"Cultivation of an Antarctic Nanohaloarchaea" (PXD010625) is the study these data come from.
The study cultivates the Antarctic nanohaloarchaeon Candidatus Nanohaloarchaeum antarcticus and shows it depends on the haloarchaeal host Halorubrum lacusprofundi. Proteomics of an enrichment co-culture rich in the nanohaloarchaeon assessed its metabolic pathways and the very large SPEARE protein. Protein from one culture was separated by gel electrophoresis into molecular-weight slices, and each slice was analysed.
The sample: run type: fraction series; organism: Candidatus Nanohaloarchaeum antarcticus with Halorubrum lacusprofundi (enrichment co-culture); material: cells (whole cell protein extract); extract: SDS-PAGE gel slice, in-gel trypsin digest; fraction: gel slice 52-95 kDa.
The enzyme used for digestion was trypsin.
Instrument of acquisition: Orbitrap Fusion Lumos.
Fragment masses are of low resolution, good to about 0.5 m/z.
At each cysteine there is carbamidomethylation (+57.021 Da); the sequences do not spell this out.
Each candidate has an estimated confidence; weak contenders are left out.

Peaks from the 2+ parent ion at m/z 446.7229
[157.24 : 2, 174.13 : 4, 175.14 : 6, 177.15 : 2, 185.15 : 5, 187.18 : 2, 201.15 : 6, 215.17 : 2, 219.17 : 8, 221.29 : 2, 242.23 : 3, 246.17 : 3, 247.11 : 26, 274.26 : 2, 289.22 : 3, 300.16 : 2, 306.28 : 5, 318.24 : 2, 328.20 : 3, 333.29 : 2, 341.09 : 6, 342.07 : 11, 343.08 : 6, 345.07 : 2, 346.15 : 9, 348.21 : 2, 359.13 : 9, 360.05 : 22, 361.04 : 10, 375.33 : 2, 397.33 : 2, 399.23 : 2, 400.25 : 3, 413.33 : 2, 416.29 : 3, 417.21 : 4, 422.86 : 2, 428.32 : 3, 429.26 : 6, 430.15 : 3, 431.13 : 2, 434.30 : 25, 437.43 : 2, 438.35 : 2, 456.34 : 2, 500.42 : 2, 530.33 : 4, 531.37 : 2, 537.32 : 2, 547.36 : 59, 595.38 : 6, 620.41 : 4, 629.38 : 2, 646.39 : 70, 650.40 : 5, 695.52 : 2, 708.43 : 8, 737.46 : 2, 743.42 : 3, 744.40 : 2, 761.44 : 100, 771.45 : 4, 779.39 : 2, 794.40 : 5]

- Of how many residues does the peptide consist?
  A total of 7 residues.

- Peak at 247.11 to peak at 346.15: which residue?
  The gap is 99.04, which matches valine (V), residue mass 99.07.

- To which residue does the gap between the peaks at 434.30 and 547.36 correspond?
  The gap amounts to 113.06; the matching residue is leucine or isoleucine (L/I) at residue mass 113.08.

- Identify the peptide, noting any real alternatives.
  MDVLQMR (0.99)

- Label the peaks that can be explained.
  157.24 (y1-H2O+), 175.14 (y1+), 219.17 (a2+), 247.11 (b2+), 289.22 (y2-NH3+), 306.28 (y2+), 318.24 (a3+), 328.20 (b3-H2O+), 346.15 (b3+), 416.29 (y3-H2O+), 417.21 (y3-NH3+), 434.30 (y3+), 530.33 (y4-NH3+), 531.37 (y4-NH3+ 13C), 547.36 (y4+), 629.38 (y5-NH3+), 646.39 (y5+), 743.42 (y6-H2O+), 761.44 (y6+)

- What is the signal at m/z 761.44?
  The peak at m/z 761.44 is y6+: the last 6 residues (DVLQMR), charge 1+.